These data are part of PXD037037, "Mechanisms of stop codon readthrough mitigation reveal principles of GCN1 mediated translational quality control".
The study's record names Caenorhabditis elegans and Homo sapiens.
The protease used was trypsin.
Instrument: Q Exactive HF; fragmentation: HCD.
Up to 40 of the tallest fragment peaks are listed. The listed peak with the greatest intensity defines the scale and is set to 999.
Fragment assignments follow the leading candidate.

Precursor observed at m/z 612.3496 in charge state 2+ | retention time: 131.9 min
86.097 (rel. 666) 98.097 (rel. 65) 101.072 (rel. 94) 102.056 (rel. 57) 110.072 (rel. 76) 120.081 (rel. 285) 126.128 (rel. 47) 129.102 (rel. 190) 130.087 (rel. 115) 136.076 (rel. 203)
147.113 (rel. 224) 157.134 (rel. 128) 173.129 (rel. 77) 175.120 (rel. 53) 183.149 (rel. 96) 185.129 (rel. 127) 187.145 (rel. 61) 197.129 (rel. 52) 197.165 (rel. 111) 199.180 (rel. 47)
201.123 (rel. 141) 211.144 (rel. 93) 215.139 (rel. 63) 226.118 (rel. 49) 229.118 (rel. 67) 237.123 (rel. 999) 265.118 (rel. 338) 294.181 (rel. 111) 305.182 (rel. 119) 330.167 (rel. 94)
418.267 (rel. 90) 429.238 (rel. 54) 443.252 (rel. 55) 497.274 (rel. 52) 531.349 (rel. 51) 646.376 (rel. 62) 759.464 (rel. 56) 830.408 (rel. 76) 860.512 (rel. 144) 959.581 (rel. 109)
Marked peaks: imm(L/I) at 86.10 | y1-18 at 129.10 | y1-17 at 130.09 | imm(Y) at 136.08 | y1 at 147.11 | internal-TL-28 at 187.15 | internal-TL-18 at 197.13 | y2-17 at 201.12 | internal-TL at 215.14 | internal-LD at 229.12 | a2 at 237.12 | b2 at 265.12 | y3 at 305.18 | internal-TLD at 330.17 | y4 at 418.27 | internal-VTLD at 429.24 | internal-TLDI at 443.25 | y5 at 531.35 | y6 at 646.38 | y7 at 759.46 | y8 at 860.51 | y9 at 959.58
Proposed peptide: TYVTLDILSAK - very strong
Molecular formula: C56H94N12O18 | Monoisotopic mass: 1222.6809 Da | Explained intensity: 71% | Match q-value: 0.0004 | Source protein: Transthyretin-like protein 15 (ttr-15, Q22288) | Position in protein: 115-125 | Species: Caenorhabditis elegans | Cleavage: one end was not made by the enzyme | Residues the ladder does not order: T1-Y2, S9-A10